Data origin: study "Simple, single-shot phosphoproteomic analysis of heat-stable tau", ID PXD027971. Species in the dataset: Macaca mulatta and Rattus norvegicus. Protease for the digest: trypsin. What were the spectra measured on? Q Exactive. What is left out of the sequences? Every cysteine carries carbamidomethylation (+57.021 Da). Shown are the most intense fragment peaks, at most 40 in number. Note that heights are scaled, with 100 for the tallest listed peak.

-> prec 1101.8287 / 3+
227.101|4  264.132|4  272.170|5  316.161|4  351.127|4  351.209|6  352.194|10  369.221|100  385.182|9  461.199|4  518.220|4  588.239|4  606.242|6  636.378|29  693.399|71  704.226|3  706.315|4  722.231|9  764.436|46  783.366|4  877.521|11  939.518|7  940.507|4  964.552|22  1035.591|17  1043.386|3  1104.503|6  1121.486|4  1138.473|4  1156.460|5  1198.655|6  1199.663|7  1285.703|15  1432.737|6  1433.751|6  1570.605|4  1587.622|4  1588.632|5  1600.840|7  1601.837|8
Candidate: ETSS[Phospho]PAS[Phospho]PQNLQSDTPAFSYASLAGPAVPPR (prob. 30%) / ETSS[Phospho]PASPQNLQSDT[Phospho]PAFSYASLAGPAVPPR (prob. 15%) / ETS[Phospho]SPAS[Phospho]PQNLQSDTPAFSYASLAGPAVPPR (prob. 10%) / ETSS[Phospho]PASPQNLQS[Phospho]DTPAFSYASLAGPAVPPR (prob. 5%)
Too few site-determining ions to place the modification firmly.
Peak labels, taking the likeliest candidate:
ion	m/z
y2	272.170
internal PAF	316.161
y3-H2O	351.209
y3-NH3	352.194
y3	369.221
y6	636.378
y7	693.399
b7-H3PO4	722.231
y8	764.436
y9	877.521
y10	964.552
y11	1035.591
y12	1198.655
y12 13C	1199.663
y14	1432.737
y14 13C	1433.751
y16	1600.840
y16 13C	1601.837